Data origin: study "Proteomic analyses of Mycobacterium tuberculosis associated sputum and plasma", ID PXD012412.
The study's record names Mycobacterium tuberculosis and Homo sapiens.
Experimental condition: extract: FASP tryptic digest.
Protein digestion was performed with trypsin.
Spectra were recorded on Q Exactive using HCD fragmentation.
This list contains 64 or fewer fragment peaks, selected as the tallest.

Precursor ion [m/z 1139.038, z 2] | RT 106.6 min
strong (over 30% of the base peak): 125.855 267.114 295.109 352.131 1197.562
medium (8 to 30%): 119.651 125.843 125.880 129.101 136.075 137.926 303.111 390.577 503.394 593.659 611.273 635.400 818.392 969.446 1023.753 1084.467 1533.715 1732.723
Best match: MYGISLCQAILDETKGDYEK (prob. 90%)
Formula: C99H157N23O34S2
Share of listed intensity explained: 57%
Bonds covered: 6 of 19
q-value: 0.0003
Peak labels:
m/z 129.101: y1-H2O
m/z 136.075: immonium Y
m/z 267.114: a2
m/z 295.109: b2
m/z 303.111: internal CQA
m/z 352.131: b3
m/z 611.273: y5
m/z 969.446: y8
m/z 1084.467: y9
m/z 1197.562: y10